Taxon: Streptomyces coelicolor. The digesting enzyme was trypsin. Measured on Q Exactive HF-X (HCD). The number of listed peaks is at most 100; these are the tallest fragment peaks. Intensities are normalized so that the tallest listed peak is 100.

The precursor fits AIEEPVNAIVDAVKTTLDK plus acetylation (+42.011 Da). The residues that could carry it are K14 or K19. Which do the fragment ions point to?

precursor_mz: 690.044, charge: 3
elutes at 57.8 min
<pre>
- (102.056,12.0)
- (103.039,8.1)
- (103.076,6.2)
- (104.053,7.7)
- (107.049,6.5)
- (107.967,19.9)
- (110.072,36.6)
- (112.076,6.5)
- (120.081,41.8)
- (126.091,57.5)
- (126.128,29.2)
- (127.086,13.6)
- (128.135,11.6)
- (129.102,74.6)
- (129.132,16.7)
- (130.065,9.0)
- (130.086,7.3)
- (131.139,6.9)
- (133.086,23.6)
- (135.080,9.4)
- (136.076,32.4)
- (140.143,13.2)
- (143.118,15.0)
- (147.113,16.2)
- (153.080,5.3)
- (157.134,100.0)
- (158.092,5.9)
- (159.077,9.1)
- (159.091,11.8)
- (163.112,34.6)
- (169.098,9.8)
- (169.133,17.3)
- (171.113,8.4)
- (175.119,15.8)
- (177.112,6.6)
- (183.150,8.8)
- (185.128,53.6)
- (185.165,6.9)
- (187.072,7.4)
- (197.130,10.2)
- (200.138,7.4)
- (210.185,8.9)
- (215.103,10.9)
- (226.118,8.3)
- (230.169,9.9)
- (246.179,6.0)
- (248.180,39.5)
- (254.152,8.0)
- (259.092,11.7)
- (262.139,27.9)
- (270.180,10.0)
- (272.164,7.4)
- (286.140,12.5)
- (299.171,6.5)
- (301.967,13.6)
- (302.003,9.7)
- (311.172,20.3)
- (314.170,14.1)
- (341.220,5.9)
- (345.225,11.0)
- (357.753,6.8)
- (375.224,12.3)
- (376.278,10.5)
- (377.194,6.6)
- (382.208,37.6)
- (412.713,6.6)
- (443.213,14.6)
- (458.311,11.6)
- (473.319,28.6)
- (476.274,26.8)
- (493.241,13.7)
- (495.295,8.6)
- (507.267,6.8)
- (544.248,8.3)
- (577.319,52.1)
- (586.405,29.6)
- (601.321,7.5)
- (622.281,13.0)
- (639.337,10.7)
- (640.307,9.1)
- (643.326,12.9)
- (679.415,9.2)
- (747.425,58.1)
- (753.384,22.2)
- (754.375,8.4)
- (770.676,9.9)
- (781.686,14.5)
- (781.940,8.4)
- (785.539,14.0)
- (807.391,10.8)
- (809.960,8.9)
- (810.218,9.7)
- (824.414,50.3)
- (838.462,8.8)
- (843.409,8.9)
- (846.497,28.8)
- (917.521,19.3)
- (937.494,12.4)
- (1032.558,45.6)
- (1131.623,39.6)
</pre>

Result: site K14, AIEEPVNAIVDAVK(+42.01)TTLDK. The site that agrees with y2 at 262.139, y4 at 476.274 and y5 at 577.319 is K14 and not K19.

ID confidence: confident
Fragment annotation: immonium E 102.056; immonium K(ac)-NH3 126.091; y1-H2O 129.102; y1-NH3 130.086; immonium K(ac) 143.118; y1 147.113; a2 157.134; b2 185.128; y2 262.139; VDA internal 286.140; NAI internal 299.171; PVN internal 311.172; b3 314.170; AVK(+42.01) internal 341.220; y3 375.224; PVNA internal 382.208; b4 443.213; y4 476.274; PVNAI internal 495.295; y5 577.319; b6 639.337; y6 747.425; b7 753.384; b8-NH3 807.391; b8 824.414; y7 846.497; y8 917.521; b9 937.494; y9 1032.558; y10 1131.623